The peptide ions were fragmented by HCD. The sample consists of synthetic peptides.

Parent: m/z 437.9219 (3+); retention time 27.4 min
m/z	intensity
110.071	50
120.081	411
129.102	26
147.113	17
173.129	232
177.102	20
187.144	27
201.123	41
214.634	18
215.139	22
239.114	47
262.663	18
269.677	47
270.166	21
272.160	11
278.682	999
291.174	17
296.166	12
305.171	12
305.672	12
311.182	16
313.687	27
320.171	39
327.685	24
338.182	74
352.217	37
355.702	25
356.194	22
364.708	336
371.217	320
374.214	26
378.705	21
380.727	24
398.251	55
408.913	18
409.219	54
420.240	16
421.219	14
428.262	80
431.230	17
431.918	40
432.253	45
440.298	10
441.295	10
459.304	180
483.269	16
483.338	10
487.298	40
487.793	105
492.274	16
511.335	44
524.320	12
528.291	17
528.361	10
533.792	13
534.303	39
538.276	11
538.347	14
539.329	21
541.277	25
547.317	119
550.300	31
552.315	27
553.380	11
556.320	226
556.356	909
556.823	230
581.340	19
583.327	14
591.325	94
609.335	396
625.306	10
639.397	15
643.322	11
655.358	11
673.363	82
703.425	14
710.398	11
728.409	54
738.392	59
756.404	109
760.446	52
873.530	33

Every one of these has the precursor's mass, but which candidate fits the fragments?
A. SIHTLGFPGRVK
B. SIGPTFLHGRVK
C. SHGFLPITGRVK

SIHTLGFPGRVK, listed as A.

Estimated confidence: 99%
Assignments: y1 (147.11); y4 (459.30); y5 (556.36); y5^2+ (278.68); y6 (703.43); y6^2+ (352.22); y7 (760.45); y7^2+ (380.73); y8 (873.53); y9^2+ (487.79); y10^2+ (556.32); y10^3+ (371.22); y11^3+ (408.91); b2 (201.12); b3 (338.18); b5 (552.32); b6 (609.34); b6^2+ (305.17); b7 (756.40); b7^2+ (378.71); b10^2+ (533.79); b11^2+ (583.33); y1-H2O (129.10); y4-H2O (441.30); y5-NH3 (539.33); y5-NH3^2+ (270.17); y10-H2O^2+ (547.32); b3-H2O (320.17); b4-H2O (421.22); b5-H2O (534.30); b6-H2O (591.33); b6-H2O^2+ (296.17); b7-H2O (738.39); a2 (173.13); a5 (524.32); a6 (581.34); a7 (728.41); p-H2O^3+ (431.92); int(TL-CO) (187.14); int(TL) (215.14); int(HT) (239.11); int(TLG) (272.16); int(PGR) (311.18); int(HTLG) (409.22); H immonium (110.07); F immonium (120.08); p-H2O^3+ 13C (432.25); y10^2+ 13C (556.82)